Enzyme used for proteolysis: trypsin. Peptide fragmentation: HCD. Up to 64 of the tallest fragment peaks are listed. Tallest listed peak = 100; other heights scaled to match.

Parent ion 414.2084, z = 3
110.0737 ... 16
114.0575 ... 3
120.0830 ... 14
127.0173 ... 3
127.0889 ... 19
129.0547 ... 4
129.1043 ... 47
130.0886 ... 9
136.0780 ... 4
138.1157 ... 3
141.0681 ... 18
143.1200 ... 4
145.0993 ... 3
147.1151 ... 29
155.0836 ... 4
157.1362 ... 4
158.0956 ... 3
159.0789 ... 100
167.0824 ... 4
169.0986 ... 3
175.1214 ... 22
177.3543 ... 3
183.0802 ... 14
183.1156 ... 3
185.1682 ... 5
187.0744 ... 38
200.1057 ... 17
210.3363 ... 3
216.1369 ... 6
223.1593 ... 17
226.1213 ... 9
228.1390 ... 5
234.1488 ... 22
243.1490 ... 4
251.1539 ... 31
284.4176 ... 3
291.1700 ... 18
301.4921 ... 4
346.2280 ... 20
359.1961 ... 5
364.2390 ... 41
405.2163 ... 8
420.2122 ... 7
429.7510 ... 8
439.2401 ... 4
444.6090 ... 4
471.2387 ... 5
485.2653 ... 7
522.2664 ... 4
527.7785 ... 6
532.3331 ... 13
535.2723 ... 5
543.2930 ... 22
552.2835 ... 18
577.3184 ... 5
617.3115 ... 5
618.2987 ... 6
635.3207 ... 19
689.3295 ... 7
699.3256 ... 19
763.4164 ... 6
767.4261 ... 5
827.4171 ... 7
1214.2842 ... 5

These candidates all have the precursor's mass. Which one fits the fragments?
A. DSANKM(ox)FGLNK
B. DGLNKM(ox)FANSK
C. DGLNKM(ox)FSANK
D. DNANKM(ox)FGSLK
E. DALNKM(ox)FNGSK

It is E, DALNKM(ox)FNGSK. Count of matched b and y ions: 2 for A, 2 for B, 1 for C, 1 for D and 10 for E.

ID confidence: 99%
What each peak is: 120.0830 imm F, 129.1043 y1-H2O, 130.0886 y1-NH3, 147.1151 y1, 159.0789 a2, 187.0744 b2, 216.1369 y2-H2O, 234.1488 y2, 291.1700 y3, 405.2163 y4, 471.2387 y8++, 527.7785 y9++, 552.2835 y5, 635.3207 y6-CH4SO, 689.3295 b6, 699.3256 y6, 763.4164 y7-CH4SO, 827.4171 y7